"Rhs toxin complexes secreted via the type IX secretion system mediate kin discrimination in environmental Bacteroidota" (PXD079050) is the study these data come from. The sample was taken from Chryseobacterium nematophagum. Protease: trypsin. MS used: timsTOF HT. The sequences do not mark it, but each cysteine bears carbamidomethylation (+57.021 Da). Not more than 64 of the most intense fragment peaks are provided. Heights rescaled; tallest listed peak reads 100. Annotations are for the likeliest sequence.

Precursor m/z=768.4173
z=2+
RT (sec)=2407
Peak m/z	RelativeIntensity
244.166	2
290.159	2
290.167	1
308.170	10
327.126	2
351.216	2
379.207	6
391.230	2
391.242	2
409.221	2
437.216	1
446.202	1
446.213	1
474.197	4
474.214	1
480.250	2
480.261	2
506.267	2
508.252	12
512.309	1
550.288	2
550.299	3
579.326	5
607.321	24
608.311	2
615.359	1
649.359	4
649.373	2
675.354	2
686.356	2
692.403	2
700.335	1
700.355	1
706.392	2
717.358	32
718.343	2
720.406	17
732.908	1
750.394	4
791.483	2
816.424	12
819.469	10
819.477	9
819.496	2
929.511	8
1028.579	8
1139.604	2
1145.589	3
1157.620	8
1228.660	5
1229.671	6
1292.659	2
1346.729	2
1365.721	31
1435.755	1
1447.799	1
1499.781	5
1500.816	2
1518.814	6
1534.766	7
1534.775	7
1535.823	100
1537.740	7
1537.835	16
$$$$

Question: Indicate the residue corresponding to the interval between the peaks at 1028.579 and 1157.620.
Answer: A difference of 129.041 is observed; it matches glutamate (E), residue mass 129.043.

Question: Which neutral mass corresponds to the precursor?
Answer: By the relation M = (m/z − 1.00728) × 2, M is 1534.820 Da.

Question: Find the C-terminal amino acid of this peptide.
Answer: K (lysine).

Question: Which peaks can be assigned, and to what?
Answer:
244.166 → y_2
391.230 → y_3
506.267 → y_4
717.358 → y_6
816.424 → y_7
929.511 → y_8
1028.579 → y_9
1157.620 → y_10
1228.660 → y_11
1365.721 → y_12
308.170 → b_3
379.207 → b_4
508.252 → b_5
607.321 → b_6
720.406 → b_7
819.469 → b_8
1145.589 → b_11
1292.659 → b_12
700.335 → y_6-NH3
1139.604 → y_10-H2O
290.159 → b_3-H2O
686.356 → b_13-H2O(2+)
351.216 → a_4
579.326 → a_6
791.483 → a_8
1535.823 → p
437.216 → int. HAEV
474.197 → int. PNDF
1229.671 → y_11 iso1

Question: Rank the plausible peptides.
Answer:
#1 GIHAEVIVPNDFPK (prob. 99%)

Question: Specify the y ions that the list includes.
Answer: y2, y3, y4, y6, y7, y8, y9, y10, y11 and y12.

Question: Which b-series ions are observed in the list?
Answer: b3, b4, b5, b6, b7, b8, b11 and b12.

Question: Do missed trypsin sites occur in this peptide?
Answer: Missed cleavages: none.